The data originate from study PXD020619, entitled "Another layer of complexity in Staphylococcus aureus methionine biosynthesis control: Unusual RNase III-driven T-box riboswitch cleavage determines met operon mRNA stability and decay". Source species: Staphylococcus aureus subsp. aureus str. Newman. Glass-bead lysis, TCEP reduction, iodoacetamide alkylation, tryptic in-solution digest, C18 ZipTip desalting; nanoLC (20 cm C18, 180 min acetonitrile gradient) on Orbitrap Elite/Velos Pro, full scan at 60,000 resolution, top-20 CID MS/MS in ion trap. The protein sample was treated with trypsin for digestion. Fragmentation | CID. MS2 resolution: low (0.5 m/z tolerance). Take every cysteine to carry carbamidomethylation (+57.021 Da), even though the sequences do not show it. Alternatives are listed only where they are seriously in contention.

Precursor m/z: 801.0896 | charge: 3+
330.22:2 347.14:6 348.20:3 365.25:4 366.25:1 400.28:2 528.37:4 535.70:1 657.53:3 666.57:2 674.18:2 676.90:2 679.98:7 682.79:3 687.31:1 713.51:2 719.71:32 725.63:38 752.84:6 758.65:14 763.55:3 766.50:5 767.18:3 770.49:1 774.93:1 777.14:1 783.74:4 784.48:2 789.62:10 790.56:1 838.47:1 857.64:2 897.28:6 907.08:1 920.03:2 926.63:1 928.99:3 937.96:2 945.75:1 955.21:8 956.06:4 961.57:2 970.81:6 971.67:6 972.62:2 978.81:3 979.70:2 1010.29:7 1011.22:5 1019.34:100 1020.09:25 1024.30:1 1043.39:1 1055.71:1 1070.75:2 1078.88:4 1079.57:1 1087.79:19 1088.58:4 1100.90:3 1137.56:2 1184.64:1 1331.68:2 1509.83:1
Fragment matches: 657.53 y5, 857.64 y7, 1070.75 y9, 970.81 y16++, 1019.34 y17++, 679.98 y17+++, 1087.79 y18++, 725.63 y18+++, 365.25 b3, 1184.64 b10, 1331.68 b11, 1010.29 y17-H2O++, 719.71 y18-H2O+++, 366.25 b3 isotope
Proposed sequence: NIHPTYSLEEFVNSLEKPRK
Confidence: almost certain, 99%
Chemical formula: C108H169N29O33
Calculated monoisotopic mass: 2400.2438 Da
Precursor mass error: +1.3 ppm
Explained intensity: 57%
Cleavages seen: 7 of 19
Taxon: Staphylococcus aureus
Measured neutral mass: 2400.247 Da